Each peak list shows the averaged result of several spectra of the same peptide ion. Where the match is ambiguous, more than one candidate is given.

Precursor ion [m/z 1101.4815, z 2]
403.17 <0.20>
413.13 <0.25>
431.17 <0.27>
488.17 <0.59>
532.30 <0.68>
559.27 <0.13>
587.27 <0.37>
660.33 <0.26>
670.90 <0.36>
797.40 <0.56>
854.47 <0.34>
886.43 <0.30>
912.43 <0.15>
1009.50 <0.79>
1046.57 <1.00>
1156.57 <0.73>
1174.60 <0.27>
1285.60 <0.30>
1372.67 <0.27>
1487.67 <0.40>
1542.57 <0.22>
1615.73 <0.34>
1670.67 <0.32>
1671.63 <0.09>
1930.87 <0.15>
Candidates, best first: {"C[+39.9949]SSIGVQDSEFPDHQPYPR": "near certain, 99%"}
Mods: cyclised carbamidomethylation on C1 | Explained intensity: 90% | Taxon: Rattus norvegicus | Order not shown by the fragments: C1-I4, P16-Y17, P18-R19
Identified fragments:
m/z 532.30: y4
m/z 660.33: y5
m/z 797.40: y6
m/z 912.43: y7
m/z 1009.50: y8
m/z 1156.57: y9
m/z 1285.60: y10
m/z 1372.67: y11
m/z 1487.67: y12
m/z 1615.73: y13
m/z 886.43: y15++
m/z 431.17: b4
m/z 488.17: b5
m/z 587.27: b6
m/z 1046.57: b10
m/z 1542.57: b14
m/z 1670.67: b15
m/z 1930.87: b17
m/z 413.13: b4-H2O
m/z 403.17: a4
m/z 559.27: a6
m/z 1671.63: b15 M+1

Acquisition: Sample species: Rattus norvegicus. Fragmentation type: CID. MS2 resolution: low (0.5 m/z tolerance).